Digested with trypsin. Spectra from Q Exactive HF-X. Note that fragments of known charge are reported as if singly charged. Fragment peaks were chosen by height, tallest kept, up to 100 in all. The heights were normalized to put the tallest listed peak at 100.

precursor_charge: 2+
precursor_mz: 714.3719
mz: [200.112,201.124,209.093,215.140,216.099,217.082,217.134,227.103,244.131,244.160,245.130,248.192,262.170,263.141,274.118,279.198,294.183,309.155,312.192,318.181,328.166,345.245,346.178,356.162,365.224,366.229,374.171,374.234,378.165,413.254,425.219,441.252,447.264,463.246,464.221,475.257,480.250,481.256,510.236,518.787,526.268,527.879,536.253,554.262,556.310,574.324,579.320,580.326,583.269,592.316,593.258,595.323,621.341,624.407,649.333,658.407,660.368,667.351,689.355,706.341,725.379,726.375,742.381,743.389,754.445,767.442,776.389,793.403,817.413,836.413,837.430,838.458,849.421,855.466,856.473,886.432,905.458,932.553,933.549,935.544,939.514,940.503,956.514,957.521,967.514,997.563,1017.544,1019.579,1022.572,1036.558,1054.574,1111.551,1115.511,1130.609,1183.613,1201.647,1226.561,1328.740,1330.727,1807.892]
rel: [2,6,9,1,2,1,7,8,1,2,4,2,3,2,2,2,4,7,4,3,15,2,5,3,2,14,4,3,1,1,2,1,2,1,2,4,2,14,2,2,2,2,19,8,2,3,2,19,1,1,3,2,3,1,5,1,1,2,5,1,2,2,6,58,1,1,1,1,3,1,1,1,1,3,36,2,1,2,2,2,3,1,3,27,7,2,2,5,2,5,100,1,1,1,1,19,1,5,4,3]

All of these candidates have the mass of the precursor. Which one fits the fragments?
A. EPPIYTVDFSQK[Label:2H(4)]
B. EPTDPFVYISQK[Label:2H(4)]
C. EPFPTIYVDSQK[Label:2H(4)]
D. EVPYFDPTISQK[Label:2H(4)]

It is C, EPFPTIYVDSQK[Label:2H(4)].

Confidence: 99%
What each peak is: [(279.198, "y2"), (366.229, "y3"), (481.256, "y4"), (580.326, "y5"), (743.389, "y6"), (856.473, "y7"), (957.521, "y8"), (1054.574, "y9"), (1201.647, "y10"), (227.103, "b2"), (374.171, "b3"), (262.170, "y2-NH3"), (463.246, "y4-H2O"), (725.379, "y6-H2O"), (838.458, "y7-H2O"), (939.514, "y8-H2O"), (940.503, "y8-NH3"), (1036.558, "y9-H2O"), (518.787, "y9-H2O++"), (592.316, "y10-H2O++"), (209.093, "b2-H2O"), (356.162, "b3-H2O"), (554.262, "b5-H2O"), (667.351, "b6-H2O"), (346.178, "a3"), (215.140, "internal-TI"), (216.099, "internal-SQ"), (217.134, "internal-PF-CO"), (245.130, "internal-PF"), (263.141, "internal-YV"), (294.183, "internal-PTI-H2O"), (312.192, "internal-PTI"), (378.165, "internal-YVD"), (475.257, "internal-PTIY"), (556.310, "internal-PFPTI"), (574.324, "internal-PTIYV"), (689.355, "internal-PTIYVD")]